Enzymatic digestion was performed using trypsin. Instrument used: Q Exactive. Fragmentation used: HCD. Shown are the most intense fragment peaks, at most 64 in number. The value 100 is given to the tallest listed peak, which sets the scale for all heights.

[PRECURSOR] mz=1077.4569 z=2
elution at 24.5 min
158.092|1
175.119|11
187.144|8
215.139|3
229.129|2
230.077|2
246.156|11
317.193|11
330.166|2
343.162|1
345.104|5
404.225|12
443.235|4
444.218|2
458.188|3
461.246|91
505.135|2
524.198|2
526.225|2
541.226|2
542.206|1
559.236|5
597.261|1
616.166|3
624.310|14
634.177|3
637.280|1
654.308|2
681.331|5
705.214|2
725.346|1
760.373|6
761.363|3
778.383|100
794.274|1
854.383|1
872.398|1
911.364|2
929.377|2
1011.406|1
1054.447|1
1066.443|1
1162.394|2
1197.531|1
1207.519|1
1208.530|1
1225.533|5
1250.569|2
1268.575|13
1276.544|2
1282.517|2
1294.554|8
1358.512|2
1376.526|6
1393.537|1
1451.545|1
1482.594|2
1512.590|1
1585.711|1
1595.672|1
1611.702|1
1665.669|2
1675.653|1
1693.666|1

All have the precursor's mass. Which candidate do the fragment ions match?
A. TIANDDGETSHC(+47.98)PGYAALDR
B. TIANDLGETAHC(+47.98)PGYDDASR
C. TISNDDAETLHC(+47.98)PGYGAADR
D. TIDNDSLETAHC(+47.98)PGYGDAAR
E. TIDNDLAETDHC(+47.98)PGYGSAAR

Option E, TIDNDLAETDHC(+47.98)PGYGSAAR. The counts of b and y ions that match are 2 for A, 3 for B, 5 for C, 9 for D and 20 for E.

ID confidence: 0.90
Peak identities:
778.383 y8
461.246 y5
624.310 y6
404.225 y4
246.156 y2
317.193 y3
175.119 y1
187.144 a2
1376.526 b12
760.373 y8-H2O
681.331 y7
1225.533 b11
559.236 b5
345.104 internal DND
443.235 y5-H2O
761.363 y8-NH3
215.139 b2
458.188 internal IDND
505.135 internal TDHC(+47.98)
1482.594 y14
929.377 y9
541.226 b5-H2O
1358.512 b12-H2O
229.129 y2-NH3
230.077 internal DN
1282.517 y12
330.166 b3
444.218 y5-NH3
654.308 b6-H2O
1665.669 a15
911.364 y9-H2O
1675.653 b15-H2O
158.092 y1-NH3
1197.531 a11
1693.666 b15
1512.590 b14-H2O
542.206 b5-NH3
872.398 b8
343.162 internal IDN
854.383 b8-H2O
1208.530 b11-H2O 13C
1393.537 y13-H2O
725.346 b7-H2O
1207.519 b11-H2O
1595.672 y15
1066.443 y10